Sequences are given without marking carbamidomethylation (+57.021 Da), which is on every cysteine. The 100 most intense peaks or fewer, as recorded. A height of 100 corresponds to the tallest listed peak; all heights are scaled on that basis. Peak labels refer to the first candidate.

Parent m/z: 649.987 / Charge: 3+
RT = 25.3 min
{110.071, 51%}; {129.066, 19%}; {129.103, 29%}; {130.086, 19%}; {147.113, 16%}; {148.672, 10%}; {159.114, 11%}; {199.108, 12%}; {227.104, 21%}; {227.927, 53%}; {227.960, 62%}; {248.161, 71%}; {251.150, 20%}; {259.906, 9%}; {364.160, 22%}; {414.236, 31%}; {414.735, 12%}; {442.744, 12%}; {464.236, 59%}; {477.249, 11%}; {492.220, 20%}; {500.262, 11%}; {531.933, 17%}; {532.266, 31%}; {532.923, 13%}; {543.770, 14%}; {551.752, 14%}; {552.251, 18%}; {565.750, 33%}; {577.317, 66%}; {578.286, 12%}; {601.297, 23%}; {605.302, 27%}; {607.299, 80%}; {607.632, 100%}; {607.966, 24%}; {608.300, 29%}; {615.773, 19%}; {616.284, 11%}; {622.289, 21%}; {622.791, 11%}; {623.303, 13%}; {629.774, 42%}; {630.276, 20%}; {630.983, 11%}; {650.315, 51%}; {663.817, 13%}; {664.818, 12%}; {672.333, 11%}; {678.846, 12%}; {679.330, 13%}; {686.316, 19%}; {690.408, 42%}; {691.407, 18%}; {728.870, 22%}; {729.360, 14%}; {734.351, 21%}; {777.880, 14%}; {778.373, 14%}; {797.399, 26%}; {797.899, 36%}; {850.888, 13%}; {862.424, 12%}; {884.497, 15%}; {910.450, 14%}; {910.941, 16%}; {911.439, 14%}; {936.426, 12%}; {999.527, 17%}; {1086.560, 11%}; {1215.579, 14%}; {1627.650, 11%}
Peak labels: 147.113: y1, 248.161: y2, 464.236: y4, 577.317: y5, 690.408: y6, 414.236: y7^2, 884.497: y8, 442.744: y8^2, 999.527: y9, 500.262: y9^2, 1086.560: y10, 543.770: y10^2, 1215.579: y11, 672.333: y12^2, 728.870: y13^2, 797.399: y14^2, 910.450: y16^2, 607.299: y16^3, 630.983: y17^3, 129.066: b2, 492.220: b5, 605.302: b6, 862.424: b8, 629.774: b12^2, 686.316: b13^2, 850.888: b16^2, 129.103: y1-18, 130.086: y1-17, 663.817: y12-17^2, 552.251: b11-18^2, 734.351: b14-17^2, 199.108: internal-PE-28, 227.104: internal-PE, 251.150: internal-HL, 364.160: internal-PEH, 477.249: internal-PEHL, 110.071: Imm-H, 414.735: y7^2 13C, 607.632: y16^3 13C, 607.966: y16^3 13C2, 608.300: y16^3 13C3, 630.276: b12^2 13C, 691.407: y6 13C, 797.899: y14^2 13C
Top hit: GAPEHLQESN[Deamidated]GHLISETK
ID confidence: secure
Lower-ranked matches: none
Modified residues: deamidation on N10
Chemical formula: C82H130N24O31
Cleavages seen: 15 of 17
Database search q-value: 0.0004
From protein: Starch-binding domain-containing protein 1 (Stbd1, A0AAX6PBR9)
Observed mass: 1946.939 Da
Order not fixed by the main ion series: P3-E4, S15-E16

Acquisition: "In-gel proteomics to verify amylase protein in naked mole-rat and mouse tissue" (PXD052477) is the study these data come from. Organisms in this study: Mus musculus and Heterocephalus glaber. Sample details: extract: in-gel tryptic digest. Protein cleavage by trypsin. MS/MS on Orbitrap Exploris 480, fragmentation by HCD.